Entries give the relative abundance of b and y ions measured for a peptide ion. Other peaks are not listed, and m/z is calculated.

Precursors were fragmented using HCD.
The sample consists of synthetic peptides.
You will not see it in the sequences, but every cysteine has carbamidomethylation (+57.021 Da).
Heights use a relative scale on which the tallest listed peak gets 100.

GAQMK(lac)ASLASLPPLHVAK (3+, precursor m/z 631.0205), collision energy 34
{129.066, 14} b(2),{147.113, 37} y(1),{218.150, 11} y(2),{257.124, 12} b(3),{381.237, 25} y(7)++,
{454.277, 9} y(4),{588.281, 10} b(5),{664.414, 21} y(6),{752.448, 6} y(14)++,{761.467, 100} y(7),
{874.551, 12} y(8),{961.583, 9} y(9),{1017.503, 44} b(10)

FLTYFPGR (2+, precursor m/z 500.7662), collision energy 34
{175.119, 9} y(1),{232.140, 1} y(2),{238.634, 1} y(4)++,{261.160, 18} b(2),{329.193, 26} y(3),
{362.207, 3} b(3),{476.262, 33} y(4),{639.325, 31} y(5),{740.373, 100} y(6),{853.457, 9} y(7)

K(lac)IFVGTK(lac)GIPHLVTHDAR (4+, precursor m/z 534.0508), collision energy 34
{175.119, 9} y(1),{246.156, 79} y(2),{249.625, 3} y(4)++,{300.148, 4} y(5)++,{314.207, 34} b(2),
{316.839, 2} y(8)+++,{349.189, 10} y(9)+++,{349.683, 2} y(6)++,{361.183, 10} y(3),{406.225, 6} y(7)++,
{459.768, 1} b(7)++,{461.276, 31} b(3),{472.597, 7} y(12)+++,{474.754, 27} y(8)++,{479.282, 3} b(12)+++,
{498.242, 12} y(4),{506.279, 3} y(13)+++,{523.281, 100} y(9)++,{558.309, 1} y(15)+++,{560.344, 10} b(4),
{579.823, 4} y(10)++,{599.290, 36} y(5),{608.333, 27} y(11)++,{617.366, 6} b(5),{698.358, 50} y(6),
{708.391, 20} y(12)++,{718.413, 7} b(6),{718.419, 7} b(12)++,{758.915, 6} y(13)++,{787.426, 37} y(14)++,
{811.442, 53} y(7),{836.960, 6} y(15)++,{918.529, 1} b(7),{948.501, 12} y(8),{975.551, 6} b(8),
{1045.554, 67} y(9),{1158.638, 1} y(10),{1215.659, 4} y(11)

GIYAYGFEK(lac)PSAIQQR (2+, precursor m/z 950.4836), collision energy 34
{171.113, 4} b(2),{175.119, 8} y(1),{303.178, 4} y(2),{334.176, 32} b(3),{405.213, 13} b(4),
{431.236, 11} y(3),{500.283, 2} y(8)++,{544.320, 6} y(4),{568.277, 1} b(5),{615.357, 4} y(5),
{702.389, 6} y(6),{772.366, 1} b(7),{799.442, 100} y(7),{901.409, 1} b(8),{999.558, 36} y(8),
{1101.525, 1} b(9),{1128.601, 30} y(9),{1275.669, 19} y(10),{1332.691, 70} y(11),{1495.754, 28} y(12),
{1566.791, 10} y(13),{1729.854, 1} y(14)

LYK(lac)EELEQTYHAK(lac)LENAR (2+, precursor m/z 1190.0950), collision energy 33
{175.119, 27} y(1),{246.156, 9} y(2),{277.155, 10} b(2),{360.199, 32} y(3),{477.271, 67} b(3),
{489.242, 40} y(4),{602.326, 51} y(5),{606.313, 29} b(4),{735.356, 22} b(5),{766.379, 8} y(12)++,
{802.442, 60} y(6),{822.921, 7} y(13)++,{848.440, 11} b(6),{873.479, 90} y(7),{951.963, 11} y(15)++,
{977.483, 11} b(7),{1010.538, 100} y(8),{1052.021, 14} y(16)++,{1173.601, 74} y(9),{1206.589, 6} b(9),
{1274.649, 76} y(10),{1402.707, 78} y(11),{1506.711, 8} b(11),{1531.750, 67} y(12),{1577.748, 8} b(12),
{1644.834, 34} y(13),{1773.877, 25} y(14),{1902.919, 17} y(15)

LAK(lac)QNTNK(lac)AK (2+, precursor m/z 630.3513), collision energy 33
{147.113, 74} y(1),{185.128, 26} b(2),{218.150, 43} y(2),{385.245, 73} b(3),{418.266, 13} y(3),
{521.780, 9} b(8)++,{532.309, 25} y(4),{538.291, 43} y(8)++,{573.809, 9} y(9)++,{633.357, 36} y(5),
{747.400, 100} y(6),{842.437, 41} b(7),{875.458, 100} y(7),{1075.574, 48} y(8),{1113.590, 20} b(9),
{1146.611, 15} y(9)

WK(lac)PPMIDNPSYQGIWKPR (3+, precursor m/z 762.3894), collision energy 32
{175.119, 5} y(1),{272.172, 18} y(2),{291.158, 1} b(4)++,{293.677, 1} y(4)++,{350.219, 1} y(5)++,
{378.729, 2} y(6)++,{387.203, 32} b(2),{400.267, 6} y(3),{442.759, 1} y(7)++,{484.255, 3} b(3),
{524.290, 3} y(8)++,{527.755, 1} b(8)++,{567.806, 1} y(9)++,{576.281, 1} b(9)++,{581.308, 1} b(4),
{586.346, 9} y(4),{616.333, 6} y(10)++,{673.354, 3} y(11)++,{699.430, 2} y(5),{701.329, 1} b(11)++,
{730.868, 2} y(12)++,{756.452, 16} y(6),{765.358, 2} b(12)++,{787.410, 3} y(13)++,{793.869, 1} b(13)++,
{825.433, 2} b(6),{850.411, 1} b(14)++,{852.930, 1} y(14)++,{884.510, 9} y(7),{901.456, 12} y(15)++,
{949.983, 100} y(16)++,{1047.573, 4} y(8),{1050.041, 1} y(17)++,{1054.503, 2} b(8),{1134.605, 3} y(9),
{1151.555, 1} b(9),{1231.658, 12} y(10),{1238.587, 1} b(10),{1345.701, 6} y(11),{1460.728, 3} y(12),
{1529.709, 1} b(12),{1573.812, 2} y(13),{1704.853, 1} y(14),{1801.905, 1} y(15)

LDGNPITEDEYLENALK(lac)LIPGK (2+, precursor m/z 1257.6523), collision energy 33
{147.113, 11} y(1),{204.134, 15} y(2),{229.118, 7} b(2),{286.140, 5} b(3),{301.187, 100} y(3),
{400.183, 9} b(4),{414.271, 18} y(4),{497.235, 6} b(5),{527.355, 6} y(5),{610.320, 8} b(6),
{727.471, 7} y(6),{840.555, 3} y(7),{1025.635, 6} y(9),{1154.678, 6} y(10),{1559.868, 3} y(13),
{1674.749, 4} b(15),{1904.985, 3} y(16)

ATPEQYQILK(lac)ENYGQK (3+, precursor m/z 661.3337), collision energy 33
{147.113, 16} y(1),{173.092, 26} b(2),{270.145, 2} b(3),{275.171, 6} y(2),{332.193, 27} y(3),
{399.187, 2} b(4),{469.733, 10} y(7)++,{495.256, 24} y(4),{526.275, 9} y(8)++,{527.246, 6} b(5),
{609.299, 39} y(5),{690.309, 6} b(6),{738.342, 75} y(6),{818.368, 9} b(7),{905.455, 4} y(14)++,
{931.452, 7} b(8),{938.458, 100} y(7),{1044.536, 3} b(9),{1051.542, 61} y(8),{1164.626, 25} y(9),
{1292.684, 8} y(10),{1455.748, 6} y(11),{1583.806, 3} y(12)

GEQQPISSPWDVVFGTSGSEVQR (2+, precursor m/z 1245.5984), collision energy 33
{175.119, 55} y(1),{187.071, 34} b(2),{303.178, 14} y(2),{315.130, 46} b(3),{402.246, 19} y(3),
{443.188, 17} b(4),{540.241, 11} b(5),{653.325, 11} b(6),{675.342, 17} y(6),{762.374, 32} y(7),
{827.389, 7} b(8),{863.422, 16} y(8),{920.443, 63} y(9),{1067.512, 100} y(10),{1166.580, 63} y(11),
{1265.648, 74} y(12),{1380.675, 32} y(13),{1566.755, 9} y(14),{1663.807, 97} y(15),{1750.839, 25} y(16),
{1837.871, 35} y(17)

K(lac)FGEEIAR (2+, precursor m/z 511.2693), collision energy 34
{175.119, 26} y(1),{246.156, 4} y(2),{332.153, 2} b(5)++,{348.192, 3} b(2),{359.240, 6} y(3),
{405.213, 3} b(3),{411.211, 1} y(7)++,{488.283, 11} y(4),{617.325, 6} y(5),{674.347, 100} y(6),
{821.415, 53} y(7)

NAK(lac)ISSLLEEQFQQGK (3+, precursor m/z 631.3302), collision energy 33
{147.113, 13} y(1),{186.087, 18} b(2),{204.134, 35} y(2),{304.164, 2} y(5)++,{332.193, 36} y(3),
{368.193, 12} y(6)++,{386.203, 100} b(3),{393.721, 1} b(7)++,{450.263, 2} b(8)++,{460.251, 25} y(4),
{497.235, 1} y(8)++,{499.287, 40} b(4),{514.785, 1} b(9)++,{586.320, 12} b(5),{607.320, 55} y(5),
{610.320, 3} y(10)++,{673.352, 13} b(6),{735.378, 31} y(6),{786.436, 21} b(7),{864.421, 41} y(7),
{899.520, 6} b(8),{993.464, 48} y(8),{1028.562, 2} b(9),{1106.548, 12} y(9),{1157.605, 1} b(10),
{1219.632, 1} y(10),{1393.696, 2} y(12)